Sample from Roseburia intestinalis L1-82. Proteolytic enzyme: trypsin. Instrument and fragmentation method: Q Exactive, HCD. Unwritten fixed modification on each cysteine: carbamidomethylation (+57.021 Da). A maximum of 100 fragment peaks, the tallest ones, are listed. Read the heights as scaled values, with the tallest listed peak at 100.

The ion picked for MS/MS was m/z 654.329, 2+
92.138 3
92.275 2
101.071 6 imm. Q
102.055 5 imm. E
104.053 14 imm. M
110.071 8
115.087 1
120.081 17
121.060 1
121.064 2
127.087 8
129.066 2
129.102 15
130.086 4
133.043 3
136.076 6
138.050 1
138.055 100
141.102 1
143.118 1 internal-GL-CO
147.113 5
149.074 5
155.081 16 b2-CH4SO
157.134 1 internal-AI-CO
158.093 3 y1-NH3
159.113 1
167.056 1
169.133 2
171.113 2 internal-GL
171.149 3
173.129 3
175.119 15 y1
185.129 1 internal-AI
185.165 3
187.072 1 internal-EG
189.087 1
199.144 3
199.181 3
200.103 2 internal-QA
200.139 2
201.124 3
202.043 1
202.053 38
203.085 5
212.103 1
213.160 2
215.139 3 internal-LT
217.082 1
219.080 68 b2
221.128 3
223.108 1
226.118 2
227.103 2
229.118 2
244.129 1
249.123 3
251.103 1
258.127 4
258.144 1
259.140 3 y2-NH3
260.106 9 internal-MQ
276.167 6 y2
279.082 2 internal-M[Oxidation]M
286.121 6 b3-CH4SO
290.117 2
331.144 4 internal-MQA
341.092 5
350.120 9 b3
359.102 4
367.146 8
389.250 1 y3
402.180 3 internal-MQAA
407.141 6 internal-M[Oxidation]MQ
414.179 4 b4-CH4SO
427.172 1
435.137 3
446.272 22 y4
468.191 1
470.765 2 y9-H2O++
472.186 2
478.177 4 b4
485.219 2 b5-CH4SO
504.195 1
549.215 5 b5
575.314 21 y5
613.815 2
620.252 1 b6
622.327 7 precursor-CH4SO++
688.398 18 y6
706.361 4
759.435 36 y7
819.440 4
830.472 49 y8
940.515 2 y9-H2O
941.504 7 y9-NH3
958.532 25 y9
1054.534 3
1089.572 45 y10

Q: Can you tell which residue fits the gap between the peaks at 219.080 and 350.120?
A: The two peaks differ by 131.040; this matches methionine (M), residue mass 131.040.

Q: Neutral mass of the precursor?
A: Take the m/z, subtract 1.00728, multiply what remains by 2, and you get 1306.643 Da.

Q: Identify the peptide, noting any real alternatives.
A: AM[Oxidation]MQAAIEGLTR
How sure: near certain

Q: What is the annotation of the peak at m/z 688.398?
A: Ion y6 is the peak at m/z 688.398: the last 6 residues (IEGLTR), charge 1+.

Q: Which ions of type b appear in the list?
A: b2, b3, b4, b5 and b6.

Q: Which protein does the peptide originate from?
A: Orotidine 5'-phosphate decarboxylase (pyrF, C7GD17), residues 93 to 104.

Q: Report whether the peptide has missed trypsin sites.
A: Missed cleavages: none.